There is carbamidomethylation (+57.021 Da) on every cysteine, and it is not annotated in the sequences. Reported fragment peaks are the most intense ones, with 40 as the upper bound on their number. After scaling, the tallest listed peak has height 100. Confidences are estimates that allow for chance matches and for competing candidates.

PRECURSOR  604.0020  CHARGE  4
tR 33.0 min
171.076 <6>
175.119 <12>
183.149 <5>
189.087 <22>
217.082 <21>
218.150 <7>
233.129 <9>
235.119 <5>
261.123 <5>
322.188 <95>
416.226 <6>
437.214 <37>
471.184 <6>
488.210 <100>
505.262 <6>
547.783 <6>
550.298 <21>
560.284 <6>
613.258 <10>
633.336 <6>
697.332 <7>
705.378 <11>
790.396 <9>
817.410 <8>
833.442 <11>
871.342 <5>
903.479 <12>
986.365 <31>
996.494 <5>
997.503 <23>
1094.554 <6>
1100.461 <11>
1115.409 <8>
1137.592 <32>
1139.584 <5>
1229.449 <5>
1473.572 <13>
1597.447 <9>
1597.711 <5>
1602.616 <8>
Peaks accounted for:
- 175.119: y1 +R
- 322.188: y2 +F
- 437.214: y3 +D
- 550.298: y4 +I
- 697.332: y5 +M[+15.9949]
- 488.210: b4
- 1100.461: b9
- 1473.572: b12 +EED
- 1602.616: b13 +E
- 633.336: y5-CH4SO
- 471.184: b4-NH3
- 189.087: internal SE-CO
- 217.082: internal SE
- 613.258: internal PERDD
First choice: RSEDPERDDEEDENM[+15.9949]IDFR
Estimated probability: 0.99
Competing matches: none
PTMs: oxidation on M15
Theoretical neutral mass: 2411.9772 Da
Intensity explained: 60%

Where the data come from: This one is from Schistosoma mansoni. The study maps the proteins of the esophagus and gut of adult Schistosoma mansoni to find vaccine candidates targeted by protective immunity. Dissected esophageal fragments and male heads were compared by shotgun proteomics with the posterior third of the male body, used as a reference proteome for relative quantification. Enzymatic digestion was performed using trypsin.